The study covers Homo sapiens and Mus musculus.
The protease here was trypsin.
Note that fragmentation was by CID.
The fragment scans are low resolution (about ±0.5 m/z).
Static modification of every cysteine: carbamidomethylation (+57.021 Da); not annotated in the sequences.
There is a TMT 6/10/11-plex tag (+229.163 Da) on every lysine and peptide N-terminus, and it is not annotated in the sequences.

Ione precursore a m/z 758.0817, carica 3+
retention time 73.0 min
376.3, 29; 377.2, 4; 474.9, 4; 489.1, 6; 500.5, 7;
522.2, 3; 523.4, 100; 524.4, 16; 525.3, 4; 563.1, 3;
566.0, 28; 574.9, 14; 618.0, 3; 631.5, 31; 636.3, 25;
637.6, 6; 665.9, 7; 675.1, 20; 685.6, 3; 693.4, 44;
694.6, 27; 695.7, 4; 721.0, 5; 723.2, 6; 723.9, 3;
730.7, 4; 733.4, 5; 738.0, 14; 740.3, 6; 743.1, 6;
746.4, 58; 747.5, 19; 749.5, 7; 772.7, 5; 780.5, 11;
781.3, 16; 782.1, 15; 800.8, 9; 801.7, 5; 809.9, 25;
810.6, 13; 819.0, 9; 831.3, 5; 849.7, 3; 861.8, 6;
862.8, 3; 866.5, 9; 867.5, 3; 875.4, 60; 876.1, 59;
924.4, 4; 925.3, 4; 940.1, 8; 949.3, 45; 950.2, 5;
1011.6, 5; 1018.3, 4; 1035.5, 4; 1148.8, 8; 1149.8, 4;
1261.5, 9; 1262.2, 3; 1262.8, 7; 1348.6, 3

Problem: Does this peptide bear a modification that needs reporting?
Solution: Yes (oxidation on M1).

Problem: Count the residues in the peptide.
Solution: Residue count: 17.

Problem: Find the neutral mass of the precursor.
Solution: Result 2271.223 Da; calc: (m/z − 1.00728) × 3.

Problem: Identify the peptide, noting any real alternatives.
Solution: {"M[Oxidation]LENQSSLLSGSSGIFK": 0.99}

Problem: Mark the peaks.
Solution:
376.3: y1
523.4: y2
524.4: y2 M+1
566.0: b8-H2O(2+)
574.9: b8(2+)
631.5: b9(2+)
636.3: y3
665.9: b10-H2O(2+)
675.1: b10(2+)
693.4: y4
733.4: b4
738.0: b12-H2O(2+)
780.5: y5
781.3: b13-H2O(2+)
809.9: b14-H2O(2+)
866.5: b15-H2O(2+)
875.4: b15(2+)
924.4: y7
949.3: b16(2+)
1011.6: y8
1035.5: b7
1261.5: b9
1348.6: b10

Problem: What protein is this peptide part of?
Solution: Monocarboxylate transporter 10 (Slc16a10, Q3U9N9, Mus musculus), residues 489 to 505.